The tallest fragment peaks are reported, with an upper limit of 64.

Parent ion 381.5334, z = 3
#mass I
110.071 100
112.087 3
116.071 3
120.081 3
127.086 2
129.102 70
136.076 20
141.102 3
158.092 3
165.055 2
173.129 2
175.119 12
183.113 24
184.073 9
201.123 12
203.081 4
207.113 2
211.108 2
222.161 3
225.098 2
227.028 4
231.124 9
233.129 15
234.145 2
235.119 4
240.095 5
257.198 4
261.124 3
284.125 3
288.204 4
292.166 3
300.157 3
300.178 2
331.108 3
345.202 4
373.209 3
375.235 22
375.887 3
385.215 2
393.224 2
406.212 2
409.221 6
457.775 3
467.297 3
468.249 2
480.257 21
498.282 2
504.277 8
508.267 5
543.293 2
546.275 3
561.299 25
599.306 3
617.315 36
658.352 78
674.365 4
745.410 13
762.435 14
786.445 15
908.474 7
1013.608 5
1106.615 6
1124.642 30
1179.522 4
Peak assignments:
mz,ion
110.071,imm(H)
112.087,imm(R-NH3)
120.081,imm(F)
136.076,imm(Y)
235.119,b2
300.157,y5-H2O++
373.209,y6++
393.224,y3
480.257,y4
508.267,b4-H2O
599.306,y5-H2O
617.315,y5
745.410,y6
908.474,y7
Sequence: HPYKHSFRA 99%
Modifications: none
Monoisotopic mass: 1141.5781 Da
Bonds covered: 5 of 8
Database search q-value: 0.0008
Source protein: Protein POLR1D, isoform 2 (POLR1D, P0DPB5)
Species: Homo sapiens
Observed mass: 1141.578 Da
Order not fixed by the main ion series: H1-P2, F7-A9
Probably co-isolated: EVKKPGESLR, 3+, precursor 381.56. Ions: y1 175.119, y2 288.204, y3 375.235, y4 504.277, y5 561.299, y6 658.352, y7 786.445, y9 1013.608

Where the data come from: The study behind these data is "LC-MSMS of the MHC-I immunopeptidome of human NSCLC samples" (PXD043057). Sample origin: Homo sapiens. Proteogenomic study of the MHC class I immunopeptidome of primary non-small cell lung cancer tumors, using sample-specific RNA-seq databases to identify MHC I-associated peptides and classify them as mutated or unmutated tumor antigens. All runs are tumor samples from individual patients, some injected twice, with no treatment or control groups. The sample: material: lung tumor tissue; clinical group: non-small cell lung carcinoma; extract: MHC class I immunoprecipitation (W6/32), eluted peptides. No enzymatic digestion preceded the measurement of these peptides. Instrument: orbitrap.